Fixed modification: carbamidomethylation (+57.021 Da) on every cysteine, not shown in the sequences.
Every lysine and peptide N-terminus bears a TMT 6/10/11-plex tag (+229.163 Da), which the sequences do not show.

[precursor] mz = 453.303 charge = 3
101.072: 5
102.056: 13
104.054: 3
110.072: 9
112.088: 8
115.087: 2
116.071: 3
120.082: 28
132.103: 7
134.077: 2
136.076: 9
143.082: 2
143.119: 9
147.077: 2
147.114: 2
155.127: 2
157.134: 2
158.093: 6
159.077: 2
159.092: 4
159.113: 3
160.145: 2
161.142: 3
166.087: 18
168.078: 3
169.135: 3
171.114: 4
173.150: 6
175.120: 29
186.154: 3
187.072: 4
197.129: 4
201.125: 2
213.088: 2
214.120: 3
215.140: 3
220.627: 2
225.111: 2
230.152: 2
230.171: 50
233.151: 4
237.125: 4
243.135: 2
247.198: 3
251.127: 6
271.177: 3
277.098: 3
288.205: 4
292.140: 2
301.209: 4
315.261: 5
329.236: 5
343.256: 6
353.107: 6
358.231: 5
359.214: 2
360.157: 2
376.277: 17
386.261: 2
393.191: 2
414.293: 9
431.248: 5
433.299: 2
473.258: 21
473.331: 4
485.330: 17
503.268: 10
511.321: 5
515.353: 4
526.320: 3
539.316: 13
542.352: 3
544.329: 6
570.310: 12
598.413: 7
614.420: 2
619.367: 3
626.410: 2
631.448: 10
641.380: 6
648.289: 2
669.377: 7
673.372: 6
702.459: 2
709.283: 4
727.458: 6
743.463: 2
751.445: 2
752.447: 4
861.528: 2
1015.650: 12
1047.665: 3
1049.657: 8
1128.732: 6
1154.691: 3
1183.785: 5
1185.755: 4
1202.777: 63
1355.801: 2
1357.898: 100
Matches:
- IAAIEVKR [98%]
PTMs: only the fixed ones
Chemical formula: C56[13C]8H114N14[15N]2O15
Calculated monoisotopic mass: 1356.8859 Da
Bond coverage: 6 of 7
From protein: Large ribosomal subunit protein bL19 (rplS, Q0KD78)
Location: 85-92
Species: Cupriavidus necator
Neutral mass: 1356.887 Da
Termini: one end was not made by the enzyme
Fragment matches:
p: 1357.898
intact tag: 230.171
y1: 175.120
b3: 485.330
immonium E: 102.056
y7: 1015.650
y3: 631.448
b2: 414.293
immonium R-NH3: 112.088
b4: 598.413
b1: 343.256
b5: 727.458
y1-NH3: 158.093
a1: 315.261
b7: 1183.785
y2-NH3: 515.353
y4-NH3: 743.463
y3-NH3: 614.420

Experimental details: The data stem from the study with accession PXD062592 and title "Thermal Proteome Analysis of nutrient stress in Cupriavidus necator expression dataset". The sample is from Cupriavidus necator H16. Sample conditions: strain: H16; material: cells. Protein cleavage by trypsin. The measurements were made on Q Exactive. The peak lists were processed by MaxQuant, which moves fragments of known charge to their 1+ m/z.